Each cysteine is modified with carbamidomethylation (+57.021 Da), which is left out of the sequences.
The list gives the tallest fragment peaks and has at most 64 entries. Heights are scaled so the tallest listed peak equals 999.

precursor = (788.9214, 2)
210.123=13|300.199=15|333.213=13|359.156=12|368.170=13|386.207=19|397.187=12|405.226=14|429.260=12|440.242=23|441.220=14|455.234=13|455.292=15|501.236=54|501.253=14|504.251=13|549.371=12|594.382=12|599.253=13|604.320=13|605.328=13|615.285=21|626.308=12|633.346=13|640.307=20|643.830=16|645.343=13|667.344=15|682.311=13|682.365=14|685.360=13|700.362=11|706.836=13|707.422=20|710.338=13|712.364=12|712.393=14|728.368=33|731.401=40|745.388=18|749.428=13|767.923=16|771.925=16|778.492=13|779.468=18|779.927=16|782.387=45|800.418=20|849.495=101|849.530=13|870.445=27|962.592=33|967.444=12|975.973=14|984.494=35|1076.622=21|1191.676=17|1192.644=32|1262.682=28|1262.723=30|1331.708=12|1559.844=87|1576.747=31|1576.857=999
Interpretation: DKAADNIAANLYAVK
ID confidence: secure, 99%
Alternative assignments: none found
Precursor error: +1.6 ppm | Matched intensity: 67% | Bonds covered: 8 of 14 | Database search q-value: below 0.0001 | Residues the ladder does not order: K2-A3, L11-K15
Fragment ions: y3-NH3 at 300.20, b4 at 386.21, b5 at 501.24, b6 at 615.29, y6 at 707.42, b7 at 728.37, y14²⁺ at 731.40, prec-H2O²⁺ at 779.93, b8-NH3 at 782.39, y8 at 849.50, b9 at 870.45, y9 at 962.59, b10-NH3 at 967.44, b10 at 984.49, y10 at 1076.62, y11 at 1191.68, y12 at 1262.68, prec at 1576.86

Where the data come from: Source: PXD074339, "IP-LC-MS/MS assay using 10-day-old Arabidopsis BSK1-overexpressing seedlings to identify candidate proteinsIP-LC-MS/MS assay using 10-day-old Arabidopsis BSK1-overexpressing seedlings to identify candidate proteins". In terms of species, the sample is from Arabidopsis thaliana. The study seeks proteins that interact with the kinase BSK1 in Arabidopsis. The proteins had been digested by trypsin. Instrument: timsTOF Pro (fragmentation by CID).